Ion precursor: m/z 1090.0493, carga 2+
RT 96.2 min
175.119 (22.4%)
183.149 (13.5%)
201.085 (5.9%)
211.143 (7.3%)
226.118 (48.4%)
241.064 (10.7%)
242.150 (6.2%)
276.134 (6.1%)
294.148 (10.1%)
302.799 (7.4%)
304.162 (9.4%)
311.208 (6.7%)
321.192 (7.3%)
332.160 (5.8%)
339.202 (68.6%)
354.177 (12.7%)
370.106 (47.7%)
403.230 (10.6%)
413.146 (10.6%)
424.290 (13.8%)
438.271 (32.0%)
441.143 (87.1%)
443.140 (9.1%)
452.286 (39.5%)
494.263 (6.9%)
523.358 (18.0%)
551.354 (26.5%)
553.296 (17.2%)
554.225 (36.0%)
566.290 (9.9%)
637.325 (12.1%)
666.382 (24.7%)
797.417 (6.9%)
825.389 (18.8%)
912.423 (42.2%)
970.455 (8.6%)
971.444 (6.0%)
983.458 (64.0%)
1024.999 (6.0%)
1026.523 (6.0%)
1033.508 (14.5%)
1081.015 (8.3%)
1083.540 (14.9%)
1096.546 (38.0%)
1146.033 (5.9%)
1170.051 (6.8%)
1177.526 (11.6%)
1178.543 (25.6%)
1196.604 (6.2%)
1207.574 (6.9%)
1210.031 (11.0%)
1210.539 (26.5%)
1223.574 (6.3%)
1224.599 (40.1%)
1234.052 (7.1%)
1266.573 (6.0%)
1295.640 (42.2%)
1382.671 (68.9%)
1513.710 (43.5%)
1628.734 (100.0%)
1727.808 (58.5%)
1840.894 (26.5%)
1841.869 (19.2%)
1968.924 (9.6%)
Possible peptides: {"LPQLVDMSAQIASGMAYVER": 0.99}
Formula: C94H155N25O30S2 | Theoretical neutral mass: 2178.0813 Da | Precursor error: +1.3 ppm | Organism: Mus musculus | Neutral mass: 2178.084 Da
Peak identities:
mz,ion
175.119,y1
183.149,a2
211.143,b2
226.118,int. PQ
242.150,int. QL
304.162,y2
311.208,a3
321.192,b3-18
339.202,b3
403.230,y3
424.290,a4
438.271,int. PQLV
452.286,b4
523.358,a5
551.354,b5
553.296,int. PQLVD
566.290,y4
637.325,y5
666.382,b6
797.417,b7
825.389,y7
912.423,y8
983.458,y9
1024.999,y19-17^2
1033.508,y19^2
1083.540,b10
1096.546,y10
1207.574,y11-17
1224.599,y11
1295.640,y12
1382.671,y13
1513.710,y14
1628.734,y15
1727.808,y16
1840.894,y17
1968.924,y18

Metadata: Taxonomy: Mus musculus. Sample conditions: strain: C57BL/6; material: jejunum enterocytes. enzyme=trypsin. Peptides were fragmented with HCD.